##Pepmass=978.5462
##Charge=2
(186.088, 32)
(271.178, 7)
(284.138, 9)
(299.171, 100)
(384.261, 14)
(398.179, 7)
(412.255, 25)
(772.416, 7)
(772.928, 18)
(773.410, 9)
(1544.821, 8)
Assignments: y13+ = 1544.821, y13++ = 772.928, b2+ +AN = 186.088, b3+ +I = 299.171, b4+ +I = 412.255, a3+ = 271.178, a4+ = 384.261
Match: ANIIFSYVRAIGIPEHR (prob. 60%)

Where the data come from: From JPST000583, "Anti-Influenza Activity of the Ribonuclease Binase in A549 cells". The sample material stems from Homo sapiens. Shotgun proteomics of A549 human lung cells infected with influenza A virus (H1N1pdm09) and treated with the ribonuclease binase from Bacillus pumilus. The study aims to identify cellular targets explaining the antiviral effect. Conditions of this sample: strain: A549 cell line; material: cells. Protease used: trypsin. The mass spectrometer used for acquisition was maXis.